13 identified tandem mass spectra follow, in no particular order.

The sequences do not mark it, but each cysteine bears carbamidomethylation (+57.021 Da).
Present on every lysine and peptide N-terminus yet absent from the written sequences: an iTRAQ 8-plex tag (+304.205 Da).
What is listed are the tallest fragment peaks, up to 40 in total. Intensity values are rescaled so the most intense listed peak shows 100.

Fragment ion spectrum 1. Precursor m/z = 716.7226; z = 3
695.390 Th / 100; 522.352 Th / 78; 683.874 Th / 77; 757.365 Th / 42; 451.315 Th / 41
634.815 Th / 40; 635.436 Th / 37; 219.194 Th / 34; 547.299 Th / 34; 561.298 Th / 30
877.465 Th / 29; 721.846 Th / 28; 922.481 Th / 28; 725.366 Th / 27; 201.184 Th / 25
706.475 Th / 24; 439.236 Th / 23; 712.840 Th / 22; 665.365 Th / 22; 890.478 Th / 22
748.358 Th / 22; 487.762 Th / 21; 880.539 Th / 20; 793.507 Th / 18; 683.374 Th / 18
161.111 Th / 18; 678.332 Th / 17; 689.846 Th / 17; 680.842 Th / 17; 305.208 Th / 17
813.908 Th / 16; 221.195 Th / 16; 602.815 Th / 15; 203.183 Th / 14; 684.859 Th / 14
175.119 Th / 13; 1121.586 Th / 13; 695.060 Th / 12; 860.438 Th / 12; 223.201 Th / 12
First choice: TREGEPFM[Oxidation]SSAIAK
Assignment confidence: confident
Formula: C79[13C]14H154N24[15N]2O29S
Precursor error: -2.2 ppm
Bond coverage: 9 of 13
Ion assignments: {"451.315": "y(1)", "522.352": "y(2)", "635.436": "y(3)", "706.475": "y(4)", "793.507": "y(5)", "880.539": "y(6)", "877.465": "b(5)", "439.236": "b(5)++", "487.762": "b(6)++", "1121.586": "b(7)", "561.298": "b(7)++", "634.815": "b(8)++", "678.332": "b(9)++", "721.846": "b(10)++", "757.365": "b(11)++", "813.908": "b(12)++", "860.438": "b(5)-NH3", "712.840": "b(10)-H2O++", "748.358": "b(11)-H2O++", "695.390": "precursor-CH4SO+++"}

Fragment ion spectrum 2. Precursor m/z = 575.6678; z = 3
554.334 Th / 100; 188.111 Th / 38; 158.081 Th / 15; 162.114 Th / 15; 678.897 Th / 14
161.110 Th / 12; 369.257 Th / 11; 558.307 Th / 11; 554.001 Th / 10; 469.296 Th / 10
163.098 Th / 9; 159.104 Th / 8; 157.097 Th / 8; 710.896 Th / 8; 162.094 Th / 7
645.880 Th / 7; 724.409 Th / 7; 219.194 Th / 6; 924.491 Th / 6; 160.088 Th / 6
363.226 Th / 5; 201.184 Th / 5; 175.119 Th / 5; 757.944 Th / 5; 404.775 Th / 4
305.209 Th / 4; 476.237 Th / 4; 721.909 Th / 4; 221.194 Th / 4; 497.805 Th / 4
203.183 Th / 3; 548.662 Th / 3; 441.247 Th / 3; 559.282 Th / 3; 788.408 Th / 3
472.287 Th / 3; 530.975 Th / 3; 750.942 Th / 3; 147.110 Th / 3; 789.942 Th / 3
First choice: KAEGPAQLM[Oxidation]R
Assignment confidence: fairly confident
Formula: C60[13C]14H129N21[15N]2O21S
Precursor error: -2.8 ppm
Bond coverage: 6 of 9
Ion assignments: {"175.119": "y(1)", "788.408": "y(7)", "369.257": "b(1)++", "404.775": "b(2)++", "469.296": "b(3)++", "497.805": "b(4)++", "645.880": "b(7)++", "724.409": "y(7)-CH4SO", "554.334": "precursor-CH4SO+++", "305.209": "tag ion"}

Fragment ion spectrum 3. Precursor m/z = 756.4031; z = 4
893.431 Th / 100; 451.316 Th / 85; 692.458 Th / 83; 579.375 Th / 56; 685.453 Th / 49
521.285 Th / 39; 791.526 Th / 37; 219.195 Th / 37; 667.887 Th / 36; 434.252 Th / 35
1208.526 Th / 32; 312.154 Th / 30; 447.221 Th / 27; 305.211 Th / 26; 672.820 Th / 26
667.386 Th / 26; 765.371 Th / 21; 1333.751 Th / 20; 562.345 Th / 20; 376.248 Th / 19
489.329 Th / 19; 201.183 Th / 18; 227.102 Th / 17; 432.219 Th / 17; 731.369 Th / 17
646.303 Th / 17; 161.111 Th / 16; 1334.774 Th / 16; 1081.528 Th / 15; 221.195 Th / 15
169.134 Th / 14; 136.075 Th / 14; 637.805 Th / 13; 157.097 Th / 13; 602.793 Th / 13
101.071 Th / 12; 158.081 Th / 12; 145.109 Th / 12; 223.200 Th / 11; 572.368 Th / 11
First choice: ESPM[Oxidation]QPVDSAVLDPESTQVLQK
Assignment confidence: fairly confident
Formula: C116[13C]14H216N32[15N]2O45S
Precursor error: +1.4 ppm
Bond coverage: 9 of 21
Ion assignments: {"451.316": "y(1)", "579.375": "y(2)", "692.458": "y(3)", "791.526": "y(4)", "1333.751": "y(9)", "667.386": "y(9)++", "434.252": "b(1)", "521.285": "b(2)", "765.371": "b(4)", "893.431": "b(5)", "562.345": "y(2)-NH3", "227.102": "internal PE", "312.154": "internal PVD", "101.071": "immonium Q", "305.211": "tag ion", "667.887": "y(9)++ iso1"}

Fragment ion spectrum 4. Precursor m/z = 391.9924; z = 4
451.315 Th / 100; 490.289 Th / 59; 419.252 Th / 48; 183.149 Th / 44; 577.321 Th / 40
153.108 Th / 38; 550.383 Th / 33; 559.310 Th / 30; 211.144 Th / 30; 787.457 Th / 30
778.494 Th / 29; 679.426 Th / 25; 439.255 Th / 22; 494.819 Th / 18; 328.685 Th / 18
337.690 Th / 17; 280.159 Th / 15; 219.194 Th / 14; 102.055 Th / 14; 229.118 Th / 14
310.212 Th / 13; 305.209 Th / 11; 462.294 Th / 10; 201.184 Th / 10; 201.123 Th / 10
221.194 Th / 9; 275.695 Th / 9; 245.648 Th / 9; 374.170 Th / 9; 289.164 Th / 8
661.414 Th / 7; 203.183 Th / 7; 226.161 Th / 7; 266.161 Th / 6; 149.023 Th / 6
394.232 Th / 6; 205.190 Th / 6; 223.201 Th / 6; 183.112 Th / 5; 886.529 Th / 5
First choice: NASPIVEVK
Assignment confidence: confident
Formula: C56[13C]14H121N17[15N]2O20
Precursor error: -2.6 ppm
Bond coverage: 7 of 8
Ion assignments: {"451.315": "y(1)", "226.161": "y(1)++", "550.383": "y(2)", "275.695": "y(2)++", "679.426": "y(3)", "778.494": "y(4)", "494.819": "y(6)++", "419.252": "b(1)", "490.289": "b(2)", "577.321": "b(3)", "787.457": "b(5)", "886.529": "b(6)", "661.414": "y(3)-H2O", "559.310": "b(3)-H2O", "462.294": "a(2)", "183.149": "internal PI-CO", "201.123": "internal VE-CO", "211.144": "internal PI", "229.118": "internal VE", "310.212": "internal PIV", "439.255": "internal PIVE", "102.055": "immonium E", "305.209": "tag ion"}

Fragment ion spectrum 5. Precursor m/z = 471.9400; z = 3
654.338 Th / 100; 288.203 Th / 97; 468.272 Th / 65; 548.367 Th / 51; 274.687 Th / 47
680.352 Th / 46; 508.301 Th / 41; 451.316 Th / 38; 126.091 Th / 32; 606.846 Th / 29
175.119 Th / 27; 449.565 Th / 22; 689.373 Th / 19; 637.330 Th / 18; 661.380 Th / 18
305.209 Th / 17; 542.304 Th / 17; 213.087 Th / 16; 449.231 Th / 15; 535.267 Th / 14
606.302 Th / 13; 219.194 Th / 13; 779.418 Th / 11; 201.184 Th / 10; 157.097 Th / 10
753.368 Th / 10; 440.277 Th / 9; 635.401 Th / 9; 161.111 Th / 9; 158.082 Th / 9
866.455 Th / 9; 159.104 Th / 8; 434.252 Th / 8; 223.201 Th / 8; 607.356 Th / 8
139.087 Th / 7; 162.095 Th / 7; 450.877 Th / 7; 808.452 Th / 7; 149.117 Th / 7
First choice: YPDVSPK
Assignment confidence: fairly confident
Formula: C51[13C]14H104N14[15N]2O18
Precursor error: -10.1 ppm
Bond coverage: 5 of 6
Ion assignments: {"451.316": "y(1)", "548.367": "y(2)", "274.687": "y(2)++", "635.401": "y(3)", "468.272": "b(1)", "680.352": "b(3)", "779.418": "b(4)", "866.455": "b(5)", "440.277": "a(1)", "305.209": "tag ion"}

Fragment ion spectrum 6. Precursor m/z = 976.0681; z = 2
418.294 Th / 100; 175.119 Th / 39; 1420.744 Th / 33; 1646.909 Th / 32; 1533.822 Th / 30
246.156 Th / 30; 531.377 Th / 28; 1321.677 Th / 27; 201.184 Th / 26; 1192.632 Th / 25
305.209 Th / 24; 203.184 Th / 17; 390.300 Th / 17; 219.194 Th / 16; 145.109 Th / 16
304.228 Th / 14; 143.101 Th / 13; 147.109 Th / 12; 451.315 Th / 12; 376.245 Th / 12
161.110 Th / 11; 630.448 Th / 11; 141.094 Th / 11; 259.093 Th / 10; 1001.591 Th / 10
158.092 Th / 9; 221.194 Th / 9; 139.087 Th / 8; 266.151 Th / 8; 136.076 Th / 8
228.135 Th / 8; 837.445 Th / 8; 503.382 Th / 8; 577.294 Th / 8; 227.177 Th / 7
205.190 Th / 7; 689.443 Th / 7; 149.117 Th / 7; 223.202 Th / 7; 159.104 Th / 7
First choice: LIVEGANLFITTEAR
Assignment confidence: confident
Formula: C81[13C]7H147N22[15N]O26
Precursor error: +6.3 ppm
Bond coverage: 9 of 14
Ion assignments: {"175.119": "y(1)", "246.156": "y(2)", "577.294": "y(5)", "837.445": "y(7)", "1192.632": "y(11)", "1321.677": "y(12)", "1420.744": "y(13)", "1533.822": "y(14)", "418.294": "b(1)", "531.377": "b(2)", "630.448": "b(3)", "1001.591": "b(7)", "158.092": "y(1)-NH3", "390.300": "a(1)", "503.382": "a(2)", "228.135": "internal NL"}

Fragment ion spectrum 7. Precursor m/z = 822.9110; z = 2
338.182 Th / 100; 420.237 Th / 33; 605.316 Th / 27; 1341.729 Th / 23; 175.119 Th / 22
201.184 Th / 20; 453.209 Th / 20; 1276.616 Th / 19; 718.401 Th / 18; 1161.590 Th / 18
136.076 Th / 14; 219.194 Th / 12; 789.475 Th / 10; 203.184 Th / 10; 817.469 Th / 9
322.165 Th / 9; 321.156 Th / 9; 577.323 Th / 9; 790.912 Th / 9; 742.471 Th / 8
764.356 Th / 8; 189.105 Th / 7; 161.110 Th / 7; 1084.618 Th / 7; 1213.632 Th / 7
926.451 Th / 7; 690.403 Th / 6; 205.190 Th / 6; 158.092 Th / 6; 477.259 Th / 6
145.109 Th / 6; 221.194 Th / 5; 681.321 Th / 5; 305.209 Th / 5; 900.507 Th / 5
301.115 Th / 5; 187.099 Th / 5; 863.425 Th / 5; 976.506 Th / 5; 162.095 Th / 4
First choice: DGQLVM[Oxidation]IDDYR
Assignment confidence: confident
Formula: C63[13C]7H113N18[15N]O24S
Precursor error: -3.5 ppm
Bond coverage: 9 of 10
Ion assignments: {"175.119": "y(1)", "338.182": "y(2)", "453.209": "y(3)", "681.321": "y(5)", "420.237": "b(1)", "477.259": "b(2)", "605.316": "b(3)", "718.401": "b(4)", "817.469": "b(5)", "158.092": "y(1)-NH3", "321.156": "y(2)-NH3", "764.356": "y(6)-CH4SO", "863.425": "y(7)-CH4SO", "976.506": "y(8)-CH4SO", "1161.590": "y(10)-CH4SO", "900.507": "b(6)-CH4SO", "577.323": "a(3)", "690.403": "a(4)", "789.475": "a(5)", "790.912": "precursor-CH4SO++", "136.076": "immonium Y", "305.209": "tag ion"}

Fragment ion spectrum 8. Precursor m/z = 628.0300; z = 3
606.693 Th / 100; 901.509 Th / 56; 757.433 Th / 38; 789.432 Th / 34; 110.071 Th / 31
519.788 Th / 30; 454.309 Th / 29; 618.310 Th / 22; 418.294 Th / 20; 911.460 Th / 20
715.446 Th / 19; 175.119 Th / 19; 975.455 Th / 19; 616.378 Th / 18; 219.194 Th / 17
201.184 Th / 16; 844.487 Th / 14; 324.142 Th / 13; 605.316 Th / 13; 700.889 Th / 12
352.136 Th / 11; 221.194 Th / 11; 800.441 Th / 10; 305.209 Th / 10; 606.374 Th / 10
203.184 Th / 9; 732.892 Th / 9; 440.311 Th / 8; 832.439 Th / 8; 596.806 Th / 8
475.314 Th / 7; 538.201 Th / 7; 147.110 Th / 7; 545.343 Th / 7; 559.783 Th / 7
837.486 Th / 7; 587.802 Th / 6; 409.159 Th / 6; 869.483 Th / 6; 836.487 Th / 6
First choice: LGKPEEVAGM[Oxidation]AR
Assignment confidence: fairly confident
Formula: C67[13C]14H140N22[15N]2O24S
Precursor error: +4.2 ppm
Bond coverage: 4 of 11
Ion assignments: {"175.119": "y(1)", "975.455": "y(9)", "732.892": "y(11)++", "418.294": "b(1)", "475.314": "b(2)", "454.309": "b(3)++", "911.460": "y(9)-CH4SO", "700.889": "y(11)-CH4SO++", "606.693": "precursor-CH4SO+++", "305.209": "tag ion"}

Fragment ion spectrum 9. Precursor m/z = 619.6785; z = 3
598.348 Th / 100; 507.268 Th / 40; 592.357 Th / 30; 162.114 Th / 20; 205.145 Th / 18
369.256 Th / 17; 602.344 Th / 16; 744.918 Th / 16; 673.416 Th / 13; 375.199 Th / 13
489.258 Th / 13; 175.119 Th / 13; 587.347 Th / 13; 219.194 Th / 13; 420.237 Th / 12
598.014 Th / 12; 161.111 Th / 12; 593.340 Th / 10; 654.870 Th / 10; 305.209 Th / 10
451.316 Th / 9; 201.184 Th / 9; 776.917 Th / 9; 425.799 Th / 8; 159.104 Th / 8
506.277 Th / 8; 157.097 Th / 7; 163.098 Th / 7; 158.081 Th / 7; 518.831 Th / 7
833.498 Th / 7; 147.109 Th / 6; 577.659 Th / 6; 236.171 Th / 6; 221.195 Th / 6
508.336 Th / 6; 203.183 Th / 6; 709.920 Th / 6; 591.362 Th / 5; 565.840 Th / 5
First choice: KLGEAM[Oxidation]IDAER
Assignment confidence: fairly confident
Formula: C65[13C]14H137N21[15N]2O25S
Precursor error: -8.1 ppm
Bond coverage: 5 of 10
Ion assignments: {"175.119": "y(1)", "375.199": "y(3)", "369.256": "b(1)++", "425.799": "b(2)++", "518.831": "b(4)++", "598.348": "precursor-CH4SO+++", "305.209": "tag ion"}

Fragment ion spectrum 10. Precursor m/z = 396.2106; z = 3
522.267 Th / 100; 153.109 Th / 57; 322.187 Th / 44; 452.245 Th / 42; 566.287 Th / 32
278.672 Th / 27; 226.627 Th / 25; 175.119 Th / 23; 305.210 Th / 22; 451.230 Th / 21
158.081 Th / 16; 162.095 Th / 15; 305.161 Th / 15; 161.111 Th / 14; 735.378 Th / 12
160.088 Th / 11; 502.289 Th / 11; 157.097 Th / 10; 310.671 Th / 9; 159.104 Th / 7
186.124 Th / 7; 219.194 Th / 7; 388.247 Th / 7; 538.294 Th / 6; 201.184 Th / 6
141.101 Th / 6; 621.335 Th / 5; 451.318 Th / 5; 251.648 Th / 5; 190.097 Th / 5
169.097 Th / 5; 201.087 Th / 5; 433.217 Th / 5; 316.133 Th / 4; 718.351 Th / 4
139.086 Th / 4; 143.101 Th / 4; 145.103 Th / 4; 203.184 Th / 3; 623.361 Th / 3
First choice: M[Oxidation]NVAEFR
Assignment confidence: confident
Formula: C44[13C]7H83N14[15N]O15S
Precursor error: -1.6 ppm
Bond coverage: 6 of 6
Ion assignments: {"175.119": "y(1)", "322.187": "y(2)", "451.230": "y(3)", "522.267": "y(4)", "621.335": "y(5)", "735.378": "y(6)", "452.245": "b(1)", "566.287": "b(2)", "305.161": "y(2)-NH3", "433.217": "y(3)-H2O", "718.351": "y(6)-NH3", "502.289": "b(2)-CH4SO", "538.294": "a(2)", "201.087": "internal AE", "305.210": "tag ion"}

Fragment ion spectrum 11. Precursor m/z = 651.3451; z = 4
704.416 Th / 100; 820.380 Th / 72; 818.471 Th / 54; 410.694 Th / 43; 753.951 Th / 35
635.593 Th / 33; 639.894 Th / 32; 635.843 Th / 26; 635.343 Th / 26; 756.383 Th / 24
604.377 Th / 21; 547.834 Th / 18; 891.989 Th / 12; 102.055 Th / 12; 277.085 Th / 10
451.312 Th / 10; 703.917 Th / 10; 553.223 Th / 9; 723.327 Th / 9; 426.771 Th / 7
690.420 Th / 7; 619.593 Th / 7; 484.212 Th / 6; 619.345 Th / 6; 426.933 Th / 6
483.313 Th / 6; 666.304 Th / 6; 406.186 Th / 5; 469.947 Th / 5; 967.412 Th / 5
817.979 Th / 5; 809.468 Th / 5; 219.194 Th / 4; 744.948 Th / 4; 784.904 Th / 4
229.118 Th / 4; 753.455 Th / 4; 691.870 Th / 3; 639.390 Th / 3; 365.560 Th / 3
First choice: KDIELAEVEM[Oxidation]PGLM[Oxidation]ACR
Assignment confidence: confident
Formula: C96[13C]14H188N28[15N]2O35S3
Precursor error: +3.3 ppm
Bond coverage: 13 of 16
Ion assignments: {"406.186": "y(3)", "553.223": "y(4)", "666.304": "y(5)", "723.327": "y(6)", "820.380": "y(7)", "410.694": "y(7)++", "967.412": "y(8)", "484.212": "y(8)++", "426.771": "b(2)++", "483.313": "b(3)++", "547.834": "b(4)++", "604.377": "b(5)++", "639.894": "b(6)++", "704.416": "b(7)++", "753.951": "b(8)++", "818.471": "b(9)++", "891.989": "b(10)++", "756.383": "y(7)-CH4SO", "744.948": "b(8)-H2O++", "809.468": "b(9)-H2O++", "635.343": "precursor-CH4SO++++", "229.118": "internal DI", "277.085": "internal EM[Oxidation]", "102.055": "immonium E", "635.593": "precursor-CH4SO++++ iso1", "635.843": "precursor-CH4SO++++ iso2"}

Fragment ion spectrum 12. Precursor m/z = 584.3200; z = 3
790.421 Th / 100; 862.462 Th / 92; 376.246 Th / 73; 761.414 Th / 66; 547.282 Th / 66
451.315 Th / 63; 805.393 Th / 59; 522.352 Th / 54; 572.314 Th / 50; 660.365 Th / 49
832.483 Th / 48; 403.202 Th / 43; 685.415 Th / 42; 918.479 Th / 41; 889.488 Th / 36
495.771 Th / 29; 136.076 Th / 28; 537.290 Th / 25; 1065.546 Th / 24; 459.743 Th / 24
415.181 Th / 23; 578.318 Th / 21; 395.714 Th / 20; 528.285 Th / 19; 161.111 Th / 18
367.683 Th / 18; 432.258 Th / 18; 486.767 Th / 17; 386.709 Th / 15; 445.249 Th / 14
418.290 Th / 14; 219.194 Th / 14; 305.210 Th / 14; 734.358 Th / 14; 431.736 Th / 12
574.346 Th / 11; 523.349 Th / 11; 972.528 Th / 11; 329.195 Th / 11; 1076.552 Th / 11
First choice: APTTDVTTLDSGLR
Assignment confidence: confident
Formula: C67[13C]7H127N20[15N]O27
Precursor error: -1.9 ppm
Bond coverage: 9 of 13
Ion assignments: {"432.258": "y(4)", "547.282": "y(5)", "660.365": "y(6)", "761.414": "y(7)", "862.462": "y(8)", "431.736": "y(8)++", "1076.552": "y(10)", "376.246": "b(1)", "574.346": "b(3)", "790.421": "b(5)", "889.488": "b(6)", "972.528": "b(7)-H2O", "578.318": "precursor-H2O+++", "415.181": "internal PTTD", "305.210": "tag ion"}

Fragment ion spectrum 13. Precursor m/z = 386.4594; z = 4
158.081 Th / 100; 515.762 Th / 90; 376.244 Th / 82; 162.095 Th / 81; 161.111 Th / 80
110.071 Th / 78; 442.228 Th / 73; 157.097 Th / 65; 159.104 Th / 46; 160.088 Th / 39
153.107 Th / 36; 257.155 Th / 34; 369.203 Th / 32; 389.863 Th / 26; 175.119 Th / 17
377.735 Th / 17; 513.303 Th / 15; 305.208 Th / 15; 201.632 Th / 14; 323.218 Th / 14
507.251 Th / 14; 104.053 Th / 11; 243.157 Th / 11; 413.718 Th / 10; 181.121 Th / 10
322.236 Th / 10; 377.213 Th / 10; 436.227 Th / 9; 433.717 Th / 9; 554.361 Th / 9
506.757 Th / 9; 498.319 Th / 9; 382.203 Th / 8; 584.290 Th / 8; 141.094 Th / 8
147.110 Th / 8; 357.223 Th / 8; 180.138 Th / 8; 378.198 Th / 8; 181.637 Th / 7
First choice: AHFGAHSEARR
Assignment confidence: confident
Formula: C59[13C]7H103N24[15N]O18
Precursor error: -2.1 ppm
Bond coverage: 7 of 10
Ion assignments: {"175.119": "y(1)", "201.632": "y(3)++", "378.198": "y(6)++", "413.718": "y(7)++", "442.228": "y(8)++", "515.762": "y(9)++", "584.290": "y(10)++", "389.863": "y(10)+++", "376.244": "b(1)", "513.303": "b(2)", "257.155": "b(2)++", "433.717": "y(8)-NH3++", "507.251": "y(9)-NH3++", "382.203": "precursor-NH3++++", "110.071": "immonium H"}

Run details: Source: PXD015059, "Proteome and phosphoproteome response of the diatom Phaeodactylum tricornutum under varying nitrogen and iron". The sample originates from Phaeodactylum tricornutum. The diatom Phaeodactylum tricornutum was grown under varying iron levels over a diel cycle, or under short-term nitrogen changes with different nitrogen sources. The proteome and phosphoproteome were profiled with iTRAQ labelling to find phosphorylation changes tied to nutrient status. Digestion was done with trypsin. Instrument used: LTQ Orbitrap Velos.